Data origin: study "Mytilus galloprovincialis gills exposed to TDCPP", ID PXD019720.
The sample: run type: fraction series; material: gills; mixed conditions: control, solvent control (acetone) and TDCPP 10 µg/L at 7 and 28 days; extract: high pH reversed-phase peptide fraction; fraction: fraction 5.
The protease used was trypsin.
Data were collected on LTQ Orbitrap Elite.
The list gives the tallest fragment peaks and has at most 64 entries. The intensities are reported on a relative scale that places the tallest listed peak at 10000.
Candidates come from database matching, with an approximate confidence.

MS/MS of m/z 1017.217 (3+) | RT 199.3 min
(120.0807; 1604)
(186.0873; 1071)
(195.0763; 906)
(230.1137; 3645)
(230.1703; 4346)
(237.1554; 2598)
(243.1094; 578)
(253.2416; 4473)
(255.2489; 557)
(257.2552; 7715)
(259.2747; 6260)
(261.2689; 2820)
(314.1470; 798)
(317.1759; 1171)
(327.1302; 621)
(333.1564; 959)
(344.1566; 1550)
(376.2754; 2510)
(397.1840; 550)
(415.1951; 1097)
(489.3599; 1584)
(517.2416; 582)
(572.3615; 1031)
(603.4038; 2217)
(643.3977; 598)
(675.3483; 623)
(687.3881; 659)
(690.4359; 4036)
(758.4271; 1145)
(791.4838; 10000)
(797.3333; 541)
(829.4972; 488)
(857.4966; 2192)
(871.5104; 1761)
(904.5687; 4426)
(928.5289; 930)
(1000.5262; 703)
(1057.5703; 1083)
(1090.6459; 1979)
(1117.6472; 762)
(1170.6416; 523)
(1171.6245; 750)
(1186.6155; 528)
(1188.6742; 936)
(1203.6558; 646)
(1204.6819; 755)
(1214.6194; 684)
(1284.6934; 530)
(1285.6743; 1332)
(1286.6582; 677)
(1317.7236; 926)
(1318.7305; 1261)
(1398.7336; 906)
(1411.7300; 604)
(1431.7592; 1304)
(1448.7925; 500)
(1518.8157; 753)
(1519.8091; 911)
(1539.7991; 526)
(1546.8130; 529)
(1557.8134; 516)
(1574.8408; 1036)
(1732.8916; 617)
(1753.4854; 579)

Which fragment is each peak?
120.08 [immonium F], 186.09 [internal-NA], 230.11 [b2], 230.17 [whole tag], 243.11 [internal-QN], 314.15 [internal-QNA], 327.13 [b3-NH3], 333.16 [internal-NAF], 344.16 [b3], 376.28 [y1], 397.18 [b4-H2O], 415.20 [b4], 489.36 [y2], 572.36 [internal-DVK[TMT6plex]], 603.40 [y3], 643.40 [internal-ADVK[TMT6plex]], 675.35 [b6], 687.39 [internal-DVK[TMT6plex]D], 690.44 [y4], 791.48 [y5], 904.57 [y6], 1090.65 [y7], 1204.68 [y8], 1318.73 [y9], 1518.82 [y11], 1519.81 [y11 iso1], 1732.89 [y13]

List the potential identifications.
TQNAFLADVK[TMT6plex]DVAENNWITSNLK[TMT6plex] - 99%

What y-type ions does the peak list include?
y1, y2, y3, y4, y5, y6, y7, y8, y9, y11 and y13.

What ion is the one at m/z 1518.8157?
What appears at m/z 1518.8157 is y11, namely the last 11 residues (AENNWITSNLK), charge 1+.